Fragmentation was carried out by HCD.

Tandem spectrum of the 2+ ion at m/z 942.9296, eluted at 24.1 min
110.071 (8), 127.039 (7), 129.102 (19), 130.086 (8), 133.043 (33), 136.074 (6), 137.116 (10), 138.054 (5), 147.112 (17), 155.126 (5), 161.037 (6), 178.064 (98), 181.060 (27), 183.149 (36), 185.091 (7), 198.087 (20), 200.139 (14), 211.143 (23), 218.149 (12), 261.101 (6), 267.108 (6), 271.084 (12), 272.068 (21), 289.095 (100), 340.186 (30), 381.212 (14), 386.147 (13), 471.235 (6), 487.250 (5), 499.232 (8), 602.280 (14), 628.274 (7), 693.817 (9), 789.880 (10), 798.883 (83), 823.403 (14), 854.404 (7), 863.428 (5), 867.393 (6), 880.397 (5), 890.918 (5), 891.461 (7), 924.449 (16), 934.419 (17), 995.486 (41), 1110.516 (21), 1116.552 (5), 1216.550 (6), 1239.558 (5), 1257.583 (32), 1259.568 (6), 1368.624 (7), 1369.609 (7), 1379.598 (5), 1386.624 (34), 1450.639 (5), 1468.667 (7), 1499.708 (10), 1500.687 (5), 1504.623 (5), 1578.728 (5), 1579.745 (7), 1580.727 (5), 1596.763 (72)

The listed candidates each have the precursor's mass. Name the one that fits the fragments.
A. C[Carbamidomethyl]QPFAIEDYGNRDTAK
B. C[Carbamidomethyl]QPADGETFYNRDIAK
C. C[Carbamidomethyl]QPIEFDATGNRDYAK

C[Carbamidomethyl]QPIEFDATGNRDYAK, choice C. The b and y ions that match come to 8 for A, 7 for B and 17 for C.

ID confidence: 0.99
What each peak is: {"147.112": "y1", "218.149": "y2", "381.212": "y3", "823.403": "y7", "924.449": "y8", "995.486": "y9", "1110.516": "y10", "1257.583": "y11", "1386.624": "y12", "693.817": "y12^2+", "1499.708": "y13", "1596.763": "y14", "798.883": "y14^2+", "289.095": "b2", "386.147": "b3", "499.232": "b4", "628.274": "b5", "129.102": "y1-H2O", "130.086": "y1-NH3", "200.139": "y2-H2O", "1368.624": "y12-H2O", "1369.609": "y12-NH3", "1579.745": "y14-NH3", "789.880": "y14-H2O^2+", "854.404": "y15-NH3^2+", "271.084": "b2-H2O", "272.068": "b2-NH3", "133.043": "a1", "261.101": "a2", "471.235": "a4", "934.419": "precursor-NH3^2+", "183.149": "internal-PI-CO", "211.143": "internal-PI", "340.186": "internal-PIE", "487.250": "internal-PIEF", "602.280": "internal-PIEFD", "136.074": "imm. Y"}